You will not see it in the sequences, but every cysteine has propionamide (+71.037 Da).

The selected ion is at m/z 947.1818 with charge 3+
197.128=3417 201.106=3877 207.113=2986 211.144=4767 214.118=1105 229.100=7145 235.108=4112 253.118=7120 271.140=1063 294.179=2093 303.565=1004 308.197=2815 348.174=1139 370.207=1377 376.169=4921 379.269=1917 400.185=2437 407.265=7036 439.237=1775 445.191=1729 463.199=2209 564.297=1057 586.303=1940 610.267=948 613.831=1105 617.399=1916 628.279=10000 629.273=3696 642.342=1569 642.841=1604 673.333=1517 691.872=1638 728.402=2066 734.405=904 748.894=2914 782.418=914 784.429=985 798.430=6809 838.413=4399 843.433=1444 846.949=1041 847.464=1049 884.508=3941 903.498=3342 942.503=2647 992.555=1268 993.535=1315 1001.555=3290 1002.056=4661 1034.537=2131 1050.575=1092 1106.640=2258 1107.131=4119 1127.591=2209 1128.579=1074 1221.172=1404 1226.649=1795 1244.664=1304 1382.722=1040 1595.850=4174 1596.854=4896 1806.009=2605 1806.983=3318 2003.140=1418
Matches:
* KYSHLVDVGQVGVNVPIPVPLPMFSF | 0.99
Molecular formula: C135H207N31O34S
Calculated monoisotopic mass: 2838.5142 Da
Mass error: +3.3 ppm
Matched intensity: 80%
Cleavages seen: 15 of 25
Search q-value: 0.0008
Protein match: Methylmalonate-semialdehyde/malonate-semialdehyde dehydrogenase [acylating], mitochondrial (ALDH6A1, Q07536)
Protein positions: 461-486
Protein's organism: Bos taurus
Measured neutral mass: 2838.524 Da
Termini: one end was not made by the enzyme
Order taken from the database: K1-V6, G9-Q10, P18-V19, P20-L21, P22-M23, S25-F26
Fragment annotation: VP internal (197.128), PM-CO internal (201.106), PI internal (211.144), VN internal (214.118), PM internal (229.100), y2-H2O+ (235.108), y2+ (253.118), GVN internal (271.140), PVP internal (294.179), PIP internal (308.197), VGVN internal (370.207), PMF internal (376.169), y3+ (400.185), VPIP internal (407.265), PLPM internal (439.237), PMFS internal (463.199), b10++ (564.297), PLPMF internal (586.303), y5-H2O+ (610.267), b11++ (613.831), PIPVPL internal (617.399), y5+ (628.279), b12++ (642.342), b12++ iso1 (642.841), PLPMFS internal (673.333), b13++ (691.872), b6+ (728.402), b14++ (748.894), b15++ (798.430), y7+ (838.413), b7+ (843.433), b16++ (846.949), b17++ (903.498), b8+ (942.503), b19-H2O++ (992.555), b19++ (1001.555), b19++ iso1 (1002.056), y9+ (1034.537), b21++ (1106.640), b10+ (1127.591), b11+ (1226.649), y11+ (1244.664), b13+ (1382.722), b15+ (1595.850), y15-NH3+ (1596.854), b17+ (1806.009)

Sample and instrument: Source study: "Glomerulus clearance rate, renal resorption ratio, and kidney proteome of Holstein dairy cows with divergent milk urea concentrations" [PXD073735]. Species sampled: Bos taurus. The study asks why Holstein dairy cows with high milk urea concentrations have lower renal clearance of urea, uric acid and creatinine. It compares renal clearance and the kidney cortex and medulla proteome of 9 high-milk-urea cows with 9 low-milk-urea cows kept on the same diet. Experimental condition: strain: German Holstein; material: kidney cortex and medulla; medium: total mixed ration, 15% crude protein. The proteins had been digested by trypsin. The instrument used was Q Exactive HF.